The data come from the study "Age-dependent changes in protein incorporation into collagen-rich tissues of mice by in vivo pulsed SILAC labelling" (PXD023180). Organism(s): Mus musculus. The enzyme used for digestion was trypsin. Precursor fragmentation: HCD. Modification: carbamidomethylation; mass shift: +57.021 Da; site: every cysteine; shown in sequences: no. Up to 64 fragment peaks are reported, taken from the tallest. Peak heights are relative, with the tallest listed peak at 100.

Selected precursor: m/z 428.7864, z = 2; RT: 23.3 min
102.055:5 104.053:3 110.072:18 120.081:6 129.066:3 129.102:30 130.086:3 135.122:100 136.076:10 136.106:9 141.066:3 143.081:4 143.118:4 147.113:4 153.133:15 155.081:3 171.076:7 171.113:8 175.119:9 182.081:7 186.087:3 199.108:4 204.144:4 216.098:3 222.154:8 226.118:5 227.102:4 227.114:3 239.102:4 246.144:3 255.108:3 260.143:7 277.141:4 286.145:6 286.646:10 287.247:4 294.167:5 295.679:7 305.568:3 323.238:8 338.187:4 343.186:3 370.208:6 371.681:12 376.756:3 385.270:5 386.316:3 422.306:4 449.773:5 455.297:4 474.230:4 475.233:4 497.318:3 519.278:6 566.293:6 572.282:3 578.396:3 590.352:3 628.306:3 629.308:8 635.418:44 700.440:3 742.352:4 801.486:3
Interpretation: SK(+6.02)GGVVGIK(+6.02)
Match probability: 99%
PTMs: a heavy SILAC label on K2 and a heavy SILAC label on K9; Formula: C25[13C]12H69N11O11; Monoisotopic mass: 855.5581 Da; Precursor mass error: +0.2 ppm; Explained intensity: 41%; Precursor neutral mass: 855.558 Da; Order not fixed by the main ion series: G4-V5, G7-I8
What each peak is:
153.133: y1
323.238: y3
422.306: y4
578.396: y6
635.418: y7
385.270: y8^2
222.154: b2
135.122: y1-H2O
136.106: y1-NH3
376.756: y8-NH3^2
204.144: b2-H2O